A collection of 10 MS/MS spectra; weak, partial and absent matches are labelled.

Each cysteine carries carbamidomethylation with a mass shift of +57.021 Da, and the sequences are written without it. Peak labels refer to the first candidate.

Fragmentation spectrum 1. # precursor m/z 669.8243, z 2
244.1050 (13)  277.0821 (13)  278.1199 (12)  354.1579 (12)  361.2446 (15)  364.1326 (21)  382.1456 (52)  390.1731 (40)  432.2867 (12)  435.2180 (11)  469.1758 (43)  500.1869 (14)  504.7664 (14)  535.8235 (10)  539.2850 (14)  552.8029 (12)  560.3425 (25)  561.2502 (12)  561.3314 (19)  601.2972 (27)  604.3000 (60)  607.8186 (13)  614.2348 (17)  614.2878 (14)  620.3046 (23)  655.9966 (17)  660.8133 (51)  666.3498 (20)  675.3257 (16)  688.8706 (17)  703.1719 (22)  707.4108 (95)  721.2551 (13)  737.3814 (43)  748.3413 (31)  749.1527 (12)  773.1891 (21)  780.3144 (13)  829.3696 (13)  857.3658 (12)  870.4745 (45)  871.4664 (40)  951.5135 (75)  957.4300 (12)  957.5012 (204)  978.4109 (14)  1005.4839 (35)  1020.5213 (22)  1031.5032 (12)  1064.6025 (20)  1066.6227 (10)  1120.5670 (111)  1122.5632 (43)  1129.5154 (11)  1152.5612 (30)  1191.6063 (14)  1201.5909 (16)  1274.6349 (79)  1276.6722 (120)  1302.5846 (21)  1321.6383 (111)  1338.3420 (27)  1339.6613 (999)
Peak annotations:
361.2446: y2 +K[hydroxyisobutyryl]K
432.2867: y3 +A
560.3425: y4 +Q
707.4108: y5 +F
870.4745: y6 +Y
957.5012: y7 +S
1120.5670: y8 +Y
1191.6063: y9 +A
382.1456: b3 +M[Oxidation]AY
469.1758: b4 +S
978.4109: b8
364.1326: b3-H2O
614.2348: b5-H2O
660.8133: precursor-H2O²⁺
Proposed peptide: M[Oxidation]AYSYFQAK[hydroxyisobutyryl]K
Posterior probability: 90%
Could also be: none
Elemental formula: C62H91N13O18S

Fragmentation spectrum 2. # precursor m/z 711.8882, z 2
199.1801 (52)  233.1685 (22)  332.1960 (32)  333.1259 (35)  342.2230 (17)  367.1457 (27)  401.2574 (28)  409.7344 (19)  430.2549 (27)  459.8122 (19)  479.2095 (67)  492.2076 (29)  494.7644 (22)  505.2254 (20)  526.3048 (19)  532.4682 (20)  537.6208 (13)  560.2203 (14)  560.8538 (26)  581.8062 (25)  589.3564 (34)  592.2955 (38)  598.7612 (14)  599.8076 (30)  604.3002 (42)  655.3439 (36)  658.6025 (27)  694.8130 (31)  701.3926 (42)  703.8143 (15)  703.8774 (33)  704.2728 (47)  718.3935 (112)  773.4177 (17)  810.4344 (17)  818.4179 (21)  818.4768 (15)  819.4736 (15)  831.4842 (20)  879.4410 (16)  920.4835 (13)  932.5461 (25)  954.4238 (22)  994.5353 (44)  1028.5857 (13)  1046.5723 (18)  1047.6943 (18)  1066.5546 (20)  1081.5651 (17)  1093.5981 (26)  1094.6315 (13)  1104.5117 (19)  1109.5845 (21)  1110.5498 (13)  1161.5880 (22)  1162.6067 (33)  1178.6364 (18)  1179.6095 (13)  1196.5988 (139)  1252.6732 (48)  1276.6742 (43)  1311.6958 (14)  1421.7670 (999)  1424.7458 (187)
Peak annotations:
589.3564: y4
718.3935: y5 +E
831.4842: y6 +I
994.5353: y7 +Y
1109.5845: y8 +D
1196.5988: y9 +S
655.3439: y10²⁺ +L
592.2955: b5
1276.6742: b10
199.1801: a2
Proposed peptide: LLSDYIEK[hydroxyisobutyryl]EVK
Posterior probability: 65%
Could also be: LLSDYIEKEVK[hydroxyisobutyryl] (25%)

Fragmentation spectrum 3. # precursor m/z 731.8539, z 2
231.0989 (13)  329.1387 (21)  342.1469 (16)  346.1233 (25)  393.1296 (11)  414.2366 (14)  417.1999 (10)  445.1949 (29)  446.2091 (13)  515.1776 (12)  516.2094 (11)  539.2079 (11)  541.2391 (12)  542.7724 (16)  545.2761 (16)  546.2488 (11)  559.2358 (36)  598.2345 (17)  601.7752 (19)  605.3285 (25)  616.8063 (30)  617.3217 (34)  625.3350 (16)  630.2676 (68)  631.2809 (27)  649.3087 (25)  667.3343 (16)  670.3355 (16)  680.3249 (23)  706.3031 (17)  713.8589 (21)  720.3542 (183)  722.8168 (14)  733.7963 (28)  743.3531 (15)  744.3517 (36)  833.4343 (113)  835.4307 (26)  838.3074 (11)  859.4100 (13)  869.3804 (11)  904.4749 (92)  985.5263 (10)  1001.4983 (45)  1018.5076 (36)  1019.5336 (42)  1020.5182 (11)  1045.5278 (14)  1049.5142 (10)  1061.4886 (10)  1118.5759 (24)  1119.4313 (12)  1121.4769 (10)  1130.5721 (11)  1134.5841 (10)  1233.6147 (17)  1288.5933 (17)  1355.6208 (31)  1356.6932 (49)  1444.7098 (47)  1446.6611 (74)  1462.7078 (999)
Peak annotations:
605.3285: y4
720.3542: y5 +D
833.4343: y6 +L
904.4749: y7 +A
1018.5076: y8 +N
616.8063: y10²⁺ +DV
231.0989: b2 +TE
346.1233: b3 +D
445.1949: b4 +V
559.2358: b5 +N
630.2676: b6 +A
743.3531: b7 +L
1288.5933: b11
1001.4983: y8-NH3
417.1999: a4
1462.7078: precursor
Proposed peptide: TEDVNALDSEK[hydroxyisobutyryl]R
Posterior probability: 90%
Could also be: none
Elemental formula: C59H99N17O26

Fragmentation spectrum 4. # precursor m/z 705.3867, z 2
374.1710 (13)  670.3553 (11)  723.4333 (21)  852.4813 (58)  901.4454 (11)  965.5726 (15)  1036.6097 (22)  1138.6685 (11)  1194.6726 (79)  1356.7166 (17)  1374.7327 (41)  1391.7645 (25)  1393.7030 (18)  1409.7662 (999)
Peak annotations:
723.4333: y5
852.4813: y6 +E
965.5726: y7 +L
1036.6097: y8 +A
1194.6726: y10 +GT
374.1710: b4
901.4454: b8
1409.7662: precursor
Proposed peptide: SQGTALEK[hydroxyisobutyryl]YAKK
Posterior probability: 50%
Could also be: SQGTALEKYAK[hydroxyisobutyryl]K (35%)

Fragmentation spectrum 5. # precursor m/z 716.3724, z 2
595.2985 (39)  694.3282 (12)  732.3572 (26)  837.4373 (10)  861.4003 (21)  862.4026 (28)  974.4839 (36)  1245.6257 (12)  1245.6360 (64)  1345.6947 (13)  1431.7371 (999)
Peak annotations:
595.2985: y4
732.3572: y5 +H
861.4003: y6 +E
974.4839: y7 +I
1245.6360: y9 +GK[hydroxyisobutyryl]
1431.7371: precursor
Proposed peptide: SVGK[hydroxyisobutyryl]IEHSFWR
Posterior probability: 80%
Could also be: none

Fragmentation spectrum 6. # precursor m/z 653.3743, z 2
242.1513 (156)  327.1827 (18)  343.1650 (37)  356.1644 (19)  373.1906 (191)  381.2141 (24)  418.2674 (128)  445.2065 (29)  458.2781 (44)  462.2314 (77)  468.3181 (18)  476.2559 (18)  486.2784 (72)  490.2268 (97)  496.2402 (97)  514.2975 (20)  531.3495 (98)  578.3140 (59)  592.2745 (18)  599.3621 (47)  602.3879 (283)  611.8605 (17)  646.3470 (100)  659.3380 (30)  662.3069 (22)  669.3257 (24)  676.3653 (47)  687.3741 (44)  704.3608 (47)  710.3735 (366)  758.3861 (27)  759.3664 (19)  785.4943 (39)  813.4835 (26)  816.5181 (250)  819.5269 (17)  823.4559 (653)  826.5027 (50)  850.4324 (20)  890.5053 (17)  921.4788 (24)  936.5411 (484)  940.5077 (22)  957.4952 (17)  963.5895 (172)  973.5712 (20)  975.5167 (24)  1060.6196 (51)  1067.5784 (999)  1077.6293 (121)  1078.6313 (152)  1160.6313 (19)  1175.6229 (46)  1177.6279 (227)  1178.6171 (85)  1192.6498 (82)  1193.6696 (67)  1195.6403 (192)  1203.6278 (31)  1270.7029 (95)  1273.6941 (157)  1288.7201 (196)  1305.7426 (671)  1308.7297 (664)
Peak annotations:
418.2674: y4
531.3495: y5 +L
602.3879: y6 +A
816.5181: y7 +K[hydroxyisobutyryl]
963.5895: y8 +F
1077.6293: y9 +N
1192.6498: y10 +D
343.1650: b3 +IDN
490.2268: b4 +F
704.3608: b5 +K[hydroxyisobutyryl]
975.5167: b8 +ALS
1060.6196: y9-NH3
1175.6229: y10-NH3
957.4952: b8-H2O
462.2314: a4
676.3653: a5
1305.7426: precursor
1078.6313: y9 13C
Proposed peptide: IDNFK[hydroxyisobutyryl]ALSLAK
Posterior probability: 90%
Could also be: none
Elemental formula: C60H100N14O18

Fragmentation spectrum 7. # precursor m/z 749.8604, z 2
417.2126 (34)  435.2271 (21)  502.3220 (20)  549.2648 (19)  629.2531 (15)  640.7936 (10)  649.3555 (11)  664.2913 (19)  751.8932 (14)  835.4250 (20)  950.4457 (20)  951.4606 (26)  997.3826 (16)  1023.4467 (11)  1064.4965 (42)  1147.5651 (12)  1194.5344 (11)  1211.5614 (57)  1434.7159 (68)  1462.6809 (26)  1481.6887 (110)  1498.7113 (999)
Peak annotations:
502.3220: y4
649.3555: y5 +M[Oxidation]
835.4250: y7 +DA
950.4457: y8 +D
1064.4965: y9 +N
1211.5614: y10 +F
435.2271: b3 +K[Lactyl]SF
549.2648: b4 +N
664.2913: b5 +D
997.3826: b8 +DAM[Oxidation]
1147.5651: y10-CH4SO
1194.5344: y10-NH3
640.7936: y11-H2O²⁺
417.2126: b3-H2O
1498.7113: precursor
Proposed peptide: K[Lactyl]SFNDDAM[Oxidation]LIEK
Posterior probability: 90%
Could also be: none
Elemental formula: C64H103N15O24S

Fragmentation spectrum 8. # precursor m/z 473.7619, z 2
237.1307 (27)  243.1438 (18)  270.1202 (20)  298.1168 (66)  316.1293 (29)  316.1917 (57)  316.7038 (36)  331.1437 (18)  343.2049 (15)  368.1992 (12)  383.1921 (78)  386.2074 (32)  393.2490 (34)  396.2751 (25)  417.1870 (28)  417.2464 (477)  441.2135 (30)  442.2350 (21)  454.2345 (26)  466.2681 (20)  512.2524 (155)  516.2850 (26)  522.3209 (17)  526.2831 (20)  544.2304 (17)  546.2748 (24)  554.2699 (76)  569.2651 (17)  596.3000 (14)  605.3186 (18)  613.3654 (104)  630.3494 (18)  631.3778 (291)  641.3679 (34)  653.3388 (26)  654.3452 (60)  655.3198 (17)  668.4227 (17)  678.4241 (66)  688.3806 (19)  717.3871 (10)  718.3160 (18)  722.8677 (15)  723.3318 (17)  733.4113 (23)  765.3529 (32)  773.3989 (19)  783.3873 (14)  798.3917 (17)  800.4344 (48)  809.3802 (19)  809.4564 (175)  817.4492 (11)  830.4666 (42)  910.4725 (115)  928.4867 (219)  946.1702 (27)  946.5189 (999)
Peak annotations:
393.2490: y3 +VFK
678.4241: y5 +AK[hydroxyisobutyryl]
809.4564: y6 +M
554.2699: b4
653.3388: b5 +V
783.3873: b6-NH3
946.5189: precursor
Proposed peptide: HMAK[hydroxyisobutyryl]VFK
Posterior probability: 40%
Could also be: none

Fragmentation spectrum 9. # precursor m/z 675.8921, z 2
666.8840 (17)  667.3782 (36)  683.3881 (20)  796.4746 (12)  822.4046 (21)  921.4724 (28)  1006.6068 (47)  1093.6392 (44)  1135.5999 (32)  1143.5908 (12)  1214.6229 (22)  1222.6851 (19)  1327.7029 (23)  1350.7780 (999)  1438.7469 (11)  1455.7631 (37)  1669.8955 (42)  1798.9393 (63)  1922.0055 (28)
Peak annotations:
683.3881: y4
796.4746: y5 +L
1006.6068: y7 +PL
1093.6392: y8 +S
1222.6851: y9 +E
666.8840: precursor-H2O²⁺
667.3782: precursor-NH3²⁺
1350.7780: precursor
Proposed peptide: KESPLLFK[hydroxyisobutyryl]FR
Posterior probability: 40%
Could also be: none

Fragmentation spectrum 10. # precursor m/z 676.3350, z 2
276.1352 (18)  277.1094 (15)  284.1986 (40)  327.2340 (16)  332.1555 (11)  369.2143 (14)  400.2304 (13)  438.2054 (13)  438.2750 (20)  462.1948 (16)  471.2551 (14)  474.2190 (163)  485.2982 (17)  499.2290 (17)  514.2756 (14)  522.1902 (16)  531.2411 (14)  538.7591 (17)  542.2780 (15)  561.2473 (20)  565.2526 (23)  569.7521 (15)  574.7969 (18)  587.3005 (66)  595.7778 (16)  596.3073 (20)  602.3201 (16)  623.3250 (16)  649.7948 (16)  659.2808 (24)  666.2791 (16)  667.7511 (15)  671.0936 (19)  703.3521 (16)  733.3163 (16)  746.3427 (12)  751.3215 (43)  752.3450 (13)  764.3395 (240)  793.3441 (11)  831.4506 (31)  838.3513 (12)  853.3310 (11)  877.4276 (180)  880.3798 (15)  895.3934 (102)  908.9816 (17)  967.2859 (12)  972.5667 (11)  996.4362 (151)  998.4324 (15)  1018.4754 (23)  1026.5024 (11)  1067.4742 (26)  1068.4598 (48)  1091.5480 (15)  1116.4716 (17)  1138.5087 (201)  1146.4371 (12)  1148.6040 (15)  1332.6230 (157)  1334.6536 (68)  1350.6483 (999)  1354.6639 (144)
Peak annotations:
751.3215: y5
838.3513: y6 +S
895.3934: y7 +G
996.4362: y8 +T
1067.4742: y9 +A
1138.5087: y10 +A
569.7521: y10²⁺
284.1986: b3 +VIA
733.3163: y5-H2O
561.2473: y10-NH3²⁺
438.2750: b5-H2O
1026.5024: b10-H2O
Proposed peptide: VIAATGSDEK[Lactyl]CK with an M+1 precursor
Posterior probability: 50%
Could also be: VIAATGSDEKCK[Lactyl] with an M+1 precursor (25%)

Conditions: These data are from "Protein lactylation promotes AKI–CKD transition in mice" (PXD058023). Sampled organism(s): Mus musculus. The enzyme used for digestion was trypsin. Source instrument: timsTOF Pro. Where isotope peaks gave a fragment's charge, it was converted to its singly charged m/z.